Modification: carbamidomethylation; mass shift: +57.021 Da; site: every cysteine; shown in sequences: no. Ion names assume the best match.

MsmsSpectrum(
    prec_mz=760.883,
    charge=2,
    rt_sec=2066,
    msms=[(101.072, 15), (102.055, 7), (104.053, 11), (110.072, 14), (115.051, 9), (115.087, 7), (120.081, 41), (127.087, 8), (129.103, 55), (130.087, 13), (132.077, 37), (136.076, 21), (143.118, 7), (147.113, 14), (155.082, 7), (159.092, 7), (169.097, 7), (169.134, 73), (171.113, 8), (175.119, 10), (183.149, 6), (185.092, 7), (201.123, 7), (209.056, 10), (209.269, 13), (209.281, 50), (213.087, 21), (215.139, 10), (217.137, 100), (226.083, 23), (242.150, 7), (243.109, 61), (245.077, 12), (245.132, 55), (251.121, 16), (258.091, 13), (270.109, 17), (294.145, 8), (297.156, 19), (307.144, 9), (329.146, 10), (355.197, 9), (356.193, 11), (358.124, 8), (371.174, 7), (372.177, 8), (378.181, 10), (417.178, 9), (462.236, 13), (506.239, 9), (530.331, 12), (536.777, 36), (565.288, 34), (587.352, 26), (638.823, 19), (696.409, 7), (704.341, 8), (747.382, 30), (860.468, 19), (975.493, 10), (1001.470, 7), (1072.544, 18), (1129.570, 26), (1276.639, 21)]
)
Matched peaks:
| m/z | ion |
|---|---|
| 104.053 | imm M |
| 120.081 | imm F |
| 127.087 | GP-CO internal |
| 129.103 | y1-H2O |
| 130.087 | y1-NH3 |
| 147.113 | y1 |
| 155.082 | GP internal |
| 185.092 | PD-CO internal |
| 213.087 | PD internal |
| 217.137 | a2 |
| 245.132 | b2 |
| 270.109 | GPD internal |
| 417.178 | FGPD internal |
| 530.331 | y5 |
| 536.777 | y10²⁺ |
| 565.288 | y11²⁺ |
| 587.352 | y6 |
| 638.823 | y12²⁺ |
| 704.341 | y13²⁺ |
| 747.382 | y7 |
| 860.468 | y8 |
| 975.493 | y9 |
| 1072.544 | y10 |
| 1129.570 | y11 |
| 1276.639 | y12 |
Leading candidate: IMFGPDICGPGTKK
Probability correct: 99%
PTMs: only the fixed ones
Molecular formula: C67H109N17O19S2
Calculated mass: 1519.7527 Da
Intensity explained: 51%
Cleavages seen: 10 of 13
Order taken from the database: P10-K13

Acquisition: The sample was obtained from Macrostomum lignano. Sample conditions: strain: DV1. The digestion used trypsin. Setup: Q Exactive, HCD.